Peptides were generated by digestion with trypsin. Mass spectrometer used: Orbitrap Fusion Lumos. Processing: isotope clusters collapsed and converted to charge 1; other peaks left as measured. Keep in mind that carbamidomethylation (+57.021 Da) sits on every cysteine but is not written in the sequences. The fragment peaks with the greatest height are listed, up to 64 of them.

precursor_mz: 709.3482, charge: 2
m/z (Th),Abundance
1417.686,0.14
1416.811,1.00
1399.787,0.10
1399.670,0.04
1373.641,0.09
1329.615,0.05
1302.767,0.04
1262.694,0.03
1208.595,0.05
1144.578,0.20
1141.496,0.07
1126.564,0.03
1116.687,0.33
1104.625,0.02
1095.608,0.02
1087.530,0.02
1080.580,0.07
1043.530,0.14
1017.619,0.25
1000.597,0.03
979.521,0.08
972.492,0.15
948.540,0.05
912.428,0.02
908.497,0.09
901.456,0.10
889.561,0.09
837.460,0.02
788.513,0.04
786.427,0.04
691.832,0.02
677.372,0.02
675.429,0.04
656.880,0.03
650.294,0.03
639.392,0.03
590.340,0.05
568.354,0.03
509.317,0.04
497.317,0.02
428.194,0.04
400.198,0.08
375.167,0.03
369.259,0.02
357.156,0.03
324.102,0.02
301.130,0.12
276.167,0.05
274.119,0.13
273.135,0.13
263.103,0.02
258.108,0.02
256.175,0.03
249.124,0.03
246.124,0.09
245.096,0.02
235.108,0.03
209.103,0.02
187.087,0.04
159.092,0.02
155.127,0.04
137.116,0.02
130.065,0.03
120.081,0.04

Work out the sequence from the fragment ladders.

Neutral precursor mass: 1416.682 Da, from m/z 709.3482 at charge 2+.

Starting from water plus a proton (19.018), the y series reads from the C-terminus:
y1 155.127: +136.109 = K(+8.01)
y2 256.175: +101.048 = T
y3 369.259: +113.084 = L/I
y4 497.317: +128.058 = Q
y5 568.354: +71.037 = A
y6 639.392: +71.038 = A
y7 786.427: +147.035 = M(+15.99)
y8 901.456: +115.029 = D
y9 972.492: +71.036 = A
y10 1043.530: +71.038 = A
y11 1144.578: +101.048 = T
The whole peptide (MH+) lies 273.11 above the last y ion, matching tentatively C(+57.02) + L/I, or S + W, order unknown

The b series goes from the N-terminus, and its starting value is a proton (1.007):
b2 274.119: +273.112 = tentatively C(+57.02) + L/I, or S + W, order unknown
b3 375.167: +101.048 = T

These steps get as far as (273.112 Da)TAADM[+15.9949]AAQLTK[+8.0142], leaving the gaps open. I and L are not distinguished.

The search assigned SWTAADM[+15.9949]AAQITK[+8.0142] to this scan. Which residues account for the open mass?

SW accounts for the 273.112 gap (calc. 273.111).
The whole peptide comes to 1416.680 Da, against 1416.682 measured.

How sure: firm
Peak annotations: {"1144.578": "y11", "972.492": "y9", "1417.686": "prec", "1043.530": "y10", "274.119": "b2", "901.456": "y8", "246.124": "a2", "908.497": "y9-64", "1080.580": "y11-64", "428.194": "b4-18", "155.127": "y1", "786.427": "y7", "256.175": "y2", "375.167": "b3", "357.156": "b3-18", "639.392": "y6", "1126.564": "y11-18", "568.354": "y5", "497.317": "y4", "159.092": "imm(W)", "837.460": "y8-64", "137.116": "y1-18", "258.108": "int(AAD)", "369.259": "y3"}